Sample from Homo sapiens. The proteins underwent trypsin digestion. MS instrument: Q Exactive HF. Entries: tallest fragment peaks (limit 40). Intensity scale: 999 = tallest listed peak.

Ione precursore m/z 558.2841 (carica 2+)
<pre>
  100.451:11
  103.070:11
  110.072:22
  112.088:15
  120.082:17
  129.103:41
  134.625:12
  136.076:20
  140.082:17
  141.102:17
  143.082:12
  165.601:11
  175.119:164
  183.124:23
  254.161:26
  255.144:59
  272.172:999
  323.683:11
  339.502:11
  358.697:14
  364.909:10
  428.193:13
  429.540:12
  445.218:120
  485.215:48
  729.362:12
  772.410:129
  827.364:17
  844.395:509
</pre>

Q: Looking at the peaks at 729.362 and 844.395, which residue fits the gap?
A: Subtraction gives 115.033, which matches the residue mass of aspartate (D) (115.027).

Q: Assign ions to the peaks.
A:
  175.119 y1 +R
  272.172 y2 +P
  183.124 b1 +(+26)-R
  445.218 b3 +FD
  729.362 b6 +GVQ
  844.395 b7 +D
  254.161 y2-H2O
  255.144 y2-NH3
  428.193 b3-NH3
  485.215 b4-NH3
  827.364 b7-NH3
  112.088 imm. R-NH3
  120.082 imm. F

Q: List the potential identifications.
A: (+26)-RFDGVQDPR (prob. 85%)

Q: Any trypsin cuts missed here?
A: missed=1; after R1.